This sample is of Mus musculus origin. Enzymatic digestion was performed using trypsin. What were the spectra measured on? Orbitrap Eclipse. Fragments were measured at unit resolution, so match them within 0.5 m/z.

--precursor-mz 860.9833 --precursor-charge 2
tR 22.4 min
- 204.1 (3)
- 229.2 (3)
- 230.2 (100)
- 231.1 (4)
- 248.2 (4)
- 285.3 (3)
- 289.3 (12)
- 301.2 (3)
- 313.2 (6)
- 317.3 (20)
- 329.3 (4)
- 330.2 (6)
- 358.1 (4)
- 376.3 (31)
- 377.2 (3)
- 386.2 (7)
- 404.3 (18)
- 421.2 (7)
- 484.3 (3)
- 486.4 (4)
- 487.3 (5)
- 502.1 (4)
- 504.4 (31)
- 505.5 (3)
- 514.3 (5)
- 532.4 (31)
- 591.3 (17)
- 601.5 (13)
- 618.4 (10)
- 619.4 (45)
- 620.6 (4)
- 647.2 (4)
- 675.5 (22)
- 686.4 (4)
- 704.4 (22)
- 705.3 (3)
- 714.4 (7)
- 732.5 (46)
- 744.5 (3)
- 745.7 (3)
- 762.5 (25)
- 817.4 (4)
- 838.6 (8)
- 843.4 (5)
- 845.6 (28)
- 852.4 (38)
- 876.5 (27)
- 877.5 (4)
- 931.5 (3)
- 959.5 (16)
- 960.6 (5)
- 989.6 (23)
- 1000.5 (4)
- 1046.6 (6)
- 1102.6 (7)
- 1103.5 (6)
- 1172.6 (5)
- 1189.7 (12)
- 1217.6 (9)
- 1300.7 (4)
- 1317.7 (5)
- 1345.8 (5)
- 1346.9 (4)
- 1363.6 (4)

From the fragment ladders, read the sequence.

Precursor m/z = 860.9833, charge = 2+, neutral mass = 1719.952 Da.

y ladder, read from the C-terminal end, beginning with water plus a proton (19.018):
y? 618.4: +599.4 = an unassigned stretch
y? 675.5: +57.1 = G
y? 762.5: +87.0 = S
y? 876.5: +114.0 = N
y? 989.6: +113.1 = L/I
y? 1189.7: +200.1 = a mass that would fit A + E, or L/I + S, or T + V
Interval from the last y ion to the full peptide (MH+): 531.3 = an unassigned stretch

From a start of one proton (1.007), the b ions read from the N-terminal end:
b1 317.3: +316.3 = S with the terminal +229.16
b2 404.3: +87.0 = S
b3 532.4: +128.1 = Q
b4 619.4: +87.0 = S
b5 732.5: +113.1 = L/I
b6 845.6: +113.1 = L/I
b7 959.5: +113.9 = N
b8 1046.6: +87.1 = S
b10 1217.6: +171.0 = a mass that would fit G + N
b11 1345.8: +128.2 = Q
How far from the last b ion to MH+ minus water? 357.1 = K(+229.16)

Across the two ladders, b 1217.6 to the complement of y 618.4: 114.0 = N

Result: [TMT6plex]-SSQSLLNSGNQK[TMT6plex], 1719.952 Da (calculated). The ladders do not distinguish L from I.

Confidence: secure, 99%
Peak labels: 289.3 = a1, 317.3 = b1, 376.3 = y1 or a2, 386.2 = b2-H2O, 404.3 = b2, 487.3 = y2-NH3, 504.4 = y2 or a3, 514.3 = b3-H2O, 532.4 = b3, 591.3 = a4, 601.5 = b4-H2O or y3-NH3, 618.4 = y3, 619.4 = b4, 620.6 = b4 isotope, 675.5 = y4, 704.4 = a5, 714.4 = b5-H2O, 732.5 = b5, 744.5 = y5-H2O, 762.5 = y5, 845.6 = b6, 852.4 = prec-H2O++, 876.5 = y6, 877.5 = y6 isotope, 959.5 = b7, 960.6 = b7 isotope, 989.6 = y7, 1046.6 = b8, 1189.7 = y9, 1217.6 = b10, 1300.7 = y10-NH3, 1345.8 = b11, 1346.9 = b11 isotope